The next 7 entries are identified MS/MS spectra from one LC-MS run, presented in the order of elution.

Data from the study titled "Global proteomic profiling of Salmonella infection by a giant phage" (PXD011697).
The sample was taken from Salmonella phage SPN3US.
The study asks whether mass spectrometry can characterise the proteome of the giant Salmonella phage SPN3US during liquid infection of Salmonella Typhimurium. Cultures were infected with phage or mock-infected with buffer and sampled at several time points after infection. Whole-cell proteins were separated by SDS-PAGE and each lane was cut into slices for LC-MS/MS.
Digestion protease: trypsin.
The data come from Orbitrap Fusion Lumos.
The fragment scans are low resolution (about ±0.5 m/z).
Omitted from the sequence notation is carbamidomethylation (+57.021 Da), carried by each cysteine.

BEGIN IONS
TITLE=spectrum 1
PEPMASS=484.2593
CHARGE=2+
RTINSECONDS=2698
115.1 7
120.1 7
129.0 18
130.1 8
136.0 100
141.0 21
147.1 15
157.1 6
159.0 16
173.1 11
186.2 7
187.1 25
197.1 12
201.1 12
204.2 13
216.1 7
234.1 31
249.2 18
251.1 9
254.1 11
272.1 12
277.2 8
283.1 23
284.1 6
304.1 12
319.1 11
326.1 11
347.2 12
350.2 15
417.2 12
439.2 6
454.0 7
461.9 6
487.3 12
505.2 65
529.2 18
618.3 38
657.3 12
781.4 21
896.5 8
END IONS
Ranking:
* ADYLGTISK, probability 0.99
Explained intensity: 57%; Taxon: Salmonella phage; Measured neutral mass: 966.504 Da; Order not shown by the fragments: G5-T6
Peak labels: [(136.0, "imm Y"), (505.2, "y5"), (618.3, "y6"), (234.1, "y2"), (187.1, "b2"), (781.4, "y7"), (129.0, "y1-H2O"), (159.0, "a2"), (147.1, "y1"), (350.2, "b3"), (487.3, "y5-H2O"), (347.2, "y3"), (896.5, "y8"), (216.1, "y2-H2O")]

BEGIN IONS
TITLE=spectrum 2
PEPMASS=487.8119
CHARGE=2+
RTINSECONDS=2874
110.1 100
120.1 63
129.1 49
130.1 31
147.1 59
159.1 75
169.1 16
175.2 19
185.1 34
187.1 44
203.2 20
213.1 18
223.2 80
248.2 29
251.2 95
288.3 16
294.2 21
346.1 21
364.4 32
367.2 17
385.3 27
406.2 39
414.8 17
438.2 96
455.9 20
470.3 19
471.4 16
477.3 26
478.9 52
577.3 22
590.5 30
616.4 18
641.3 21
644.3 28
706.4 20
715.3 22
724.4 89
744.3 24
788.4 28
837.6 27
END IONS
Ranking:
* HLIILHTK, probability 0.99
Explained intensity: 44%; Measured neutral mass: 973.609 Da; Order not shown by the fragments: none
Peak labels: [(251.2, "b2"), (724.4, "y6"), (223.2, "a2"), (147.1, "y1"), (478.9, "prec-H2O^2+"), (129.1, "y1-H2O"), (364.4, "b3"), (590.5, "b5"), (248.2, "y2"), (837.6, "y7"), (385.3, "y3"), (477.3, "b4"), (706.4, "y6-H2O"), (414.8, "b7^2+"), (367.2, "y3-H2O")]

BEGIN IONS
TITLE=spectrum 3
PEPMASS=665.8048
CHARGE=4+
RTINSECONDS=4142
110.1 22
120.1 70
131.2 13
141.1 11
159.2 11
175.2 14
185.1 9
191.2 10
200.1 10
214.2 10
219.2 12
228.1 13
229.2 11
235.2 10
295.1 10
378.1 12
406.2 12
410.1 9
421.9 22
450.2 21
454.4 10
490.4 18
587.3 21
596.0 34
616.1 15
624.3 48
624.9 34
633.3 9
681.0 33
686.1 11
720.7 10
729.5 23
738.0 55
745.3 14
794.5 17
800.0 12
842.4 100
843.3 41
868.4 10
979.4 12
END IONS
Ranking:
* GTDNEDFM[Oxidation]FLNLGPNHPSAHGAFR, probability 0.99
Explained intensity: 70%; Measured neutral mass: 2659.190 Da; Order not shown by the fragments: G1-T2, D3-F9, P14-N15, S18-A19, G21-F23
Peak labels: [(842.4, "y8"), (120.1, "imm F"), (738.0, "y14^2+"), (624.3, "y12^2+"), (843.3, "y8 isotope"), (596.0, "y11^2+"), (681.0, "y13^2+"), (110.1, "imm H"), (421.9, "y8^2+"), (587.3, "y5"), (450.2, "y4"), (490.4, "y9^2+"), (794.5, "y15^2+"), (175.2, "y1"), (745.3, "y7"), (979.4, "y9"), (141.1, "b2-H2O"), (159.2, "b2"), (868.4, "y16^2+ or y23^3+"), (454.4, "y13^3+")]

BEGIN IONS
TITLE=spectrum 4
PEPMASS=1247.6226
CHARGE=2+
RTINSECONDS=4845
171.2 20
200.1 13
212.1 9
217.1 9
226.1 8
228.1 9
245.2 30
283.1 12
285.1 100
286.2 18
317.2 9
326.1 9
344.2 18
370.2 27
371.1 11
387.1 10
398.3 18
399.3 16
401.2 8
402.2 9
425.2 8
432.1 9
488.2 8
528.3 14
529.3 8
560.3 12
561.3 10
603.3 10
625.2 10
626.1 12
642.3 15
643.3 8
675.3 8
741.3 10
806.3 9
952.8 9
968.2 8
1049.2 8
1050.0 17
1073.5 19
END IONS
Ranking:
* VANLPFVGSDVLSSAACMDKDVAK, probability 0.90
Explained intensity: 48%; Measured neutral mass: 2493.231 Da; Order not shown by the fragments: V1-A2, P5-F6, G8-C17, V22-K24
Peak labels: [(285.1, "b3"), (370.2, "a4"), (171.2, "b2"), (398.3, "b4"), (642.3, "b6"), (200.1, "y2-H2O"), (560.3, "y5"), (625.2, "b6-NH3"), (741.3, "b7"), (432.1, "y4"), (317.2, "y3"), (806.3, "y7"), (1049.2, "y20^2+"), (675.3, "y6"), (643.3, "b6 isotope")]

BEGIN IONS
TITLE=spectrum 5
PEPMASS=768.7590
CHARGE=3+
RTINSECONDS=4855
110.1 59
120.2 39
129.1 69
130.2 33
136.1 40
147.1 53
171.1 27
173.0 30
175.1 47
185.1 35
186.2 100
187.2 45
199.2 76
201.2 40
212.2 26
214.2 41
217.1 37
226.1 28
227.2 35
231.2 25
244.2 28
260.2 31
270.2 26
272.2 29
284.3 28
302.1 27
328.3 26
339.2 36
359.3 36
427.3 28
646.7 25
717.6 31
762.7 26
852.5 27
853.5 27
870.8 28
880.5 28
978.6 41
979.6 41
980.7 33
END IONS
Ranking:
* NVDDALKNPNVTSVEHVIVLK, probability 0.90
Explained intensity: 30%; Measured neutral mass: 2303.255 Da; Order not shown by the fragments: N1-V2, D3-I18
Peak labels: [(186.2, "a2"), (129.1, "y1-H2O"), (110.1, "imm H"), (147.1, "y1"), (214.2, "b2"), (359.3, "y3"), (260.2, "y2"), (853.5, "b8-NH3"), (852.5, "b8-H2O")]

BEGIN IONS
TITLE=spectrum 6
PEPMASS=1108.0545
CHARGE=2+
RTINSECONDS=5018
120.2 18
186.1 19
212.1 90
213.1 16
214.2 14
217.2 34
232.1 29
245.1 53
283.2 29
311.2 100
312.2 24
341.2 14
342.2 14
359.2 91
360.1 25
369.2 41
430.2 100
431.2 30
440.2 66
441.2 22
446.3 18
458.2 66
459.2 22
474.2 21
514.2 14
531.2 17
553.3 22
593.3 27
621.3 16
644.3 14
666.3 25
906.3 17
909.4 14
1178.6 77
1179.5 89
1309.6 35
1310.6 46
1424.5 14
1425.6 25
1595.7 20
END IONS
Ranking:
* FPNVYGIDMPTANELIAHGR, probability 0.99
Explained intensity: 55%; Measured neutral mass: 2214.094 Da; Order not shown by the fragments: F1-P2, G6-I7, P10-A12, N13-E14, G19-R20
Peak labels: [(430.2, "a4"), (359.2, "b3"), (1178.6, "y11"), (440.2, "y4"), (458.2, "b4"), (245.1, "b2"), (369.2, "y3"), (1309.6, "y12"), (217.2, "a2"), (232.1, "y2"), (593.3, "a5"), (360.1, "b3 isotope"), (666.3, "y6"), (459.2, "b4 isotope"), (553.3, "y5"), (906.3, "b8"), (621.3, "b5"), (341.2, "b3-H2O"), (1424.5, "y13"), (909.4, "y8")]

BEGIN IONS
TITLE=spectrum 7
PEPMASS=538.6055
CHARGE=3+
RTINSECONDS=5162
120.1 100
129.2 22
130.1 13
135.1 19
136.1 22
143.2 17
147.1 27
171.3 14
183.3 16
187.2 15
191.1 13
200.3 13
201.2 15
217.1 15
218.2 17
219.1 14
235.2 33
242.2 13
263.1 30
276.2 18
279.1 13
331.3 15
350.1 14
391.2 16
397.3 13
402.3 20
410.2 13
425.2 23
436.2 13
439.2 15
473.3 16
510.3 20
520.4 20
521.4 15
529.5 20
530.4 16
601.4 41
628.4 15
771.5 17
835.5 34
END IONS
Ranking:
* FDFAGLQSM[Oxidation]AQALAK, probability 0.99
Explained intensity: 43%; Measured neutral mass: 1612.795 Da; Order not shown by the fragments: F1-D2, A4-Q7, S8-M9
Peak labels: [(120.1, "imm F"), (601.4, "y6"), (835.5, "y8"), (235.2, "a2"), (263.1, "b2"), (147.1, "y1"), (402.3, "y4"), (218.2, "y2"), (530.4, "y5"), (331.3, "y3"), (410.2, "b3")]